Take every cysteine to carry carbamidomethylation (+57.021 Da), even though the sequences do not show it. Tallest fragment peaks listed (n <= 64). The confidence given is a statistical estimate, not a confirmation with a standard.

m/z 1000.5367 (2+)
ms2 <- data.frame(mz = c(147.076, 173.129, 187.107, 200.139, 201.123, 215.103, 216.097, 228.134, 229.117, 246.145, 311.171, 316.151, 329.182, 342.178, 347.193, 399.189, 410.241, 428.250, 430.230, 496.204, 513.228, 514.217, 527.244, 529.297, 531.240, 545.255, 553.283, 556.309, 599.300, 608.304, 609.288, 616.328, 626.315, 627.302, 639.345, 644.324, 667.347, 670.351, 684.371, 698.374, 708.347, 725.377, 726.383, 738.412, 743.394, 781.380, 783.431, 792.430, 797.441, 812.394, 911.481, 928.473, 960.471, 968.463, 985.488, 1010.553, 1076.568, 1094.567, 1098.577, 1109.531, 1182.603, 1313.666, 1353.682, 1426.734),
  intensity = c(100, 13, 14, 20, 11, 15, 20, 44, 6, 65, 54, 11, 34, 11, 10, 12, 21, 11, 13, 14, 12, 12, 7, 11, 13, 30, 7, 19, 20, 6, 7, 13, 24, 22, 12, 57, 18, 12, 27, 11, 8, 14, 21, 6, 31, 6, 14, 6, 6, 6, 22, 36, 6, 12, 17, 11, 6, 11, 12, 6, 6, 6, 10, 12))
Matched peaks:
147.076 → y1
246.145 → y2
347.193 → y3
215.103 → b2
316.151 → b3
531.240 → b5
644.324 → b6
743.394 → b7
928.473 → b9
985.488 → b10
1098.577 → b11
1313.666 → b13
228.134 → y2-H2O
229.117 → y2-NH3
329.182 → y3-H2O
556.309 → y5-H2O
783.431 → y7-H2O
399.189 → b4-H2O
513.228 → b5-H2O
514.217 → b5-NH3
626.315 → b6-H2O
627.302 → b6-NH3
725.377 → b7-H2O
968.463 → b10-NH3
1182.603 → b12-NH3
187.107 → a2
616.328 → a6
173.129 → int. TV-CO
201.123 → int. TV
216.097 → int. TN
342.178 → int. NIN
428.250 → int. TNLV
430.230 → int. TTNL
Ranked matches:
1) VDTTNLVNAGLTNINLTVQ	0.99
Molecular formula: C85H146N24O31
Calculated monoisotopic mass: 1999.0586 Da
Bond coverage: 12 of 18
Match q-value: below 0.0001
Source protein: Helix-turn-helix domain-containing protein (IGS65_007530, A0AAX1K288)
Organism: Streptococcus mutans
Measured neutral mass: 1999.059 Da

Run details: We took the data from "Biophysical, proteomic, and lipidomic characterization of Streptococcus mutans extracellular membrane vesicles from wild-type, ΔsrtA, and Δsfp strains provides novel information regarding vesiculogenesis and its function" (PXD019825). Taxon: Streptococcus mutans serotype C. The digestion used trypsin. The peptides were measured on Q Exactive HF.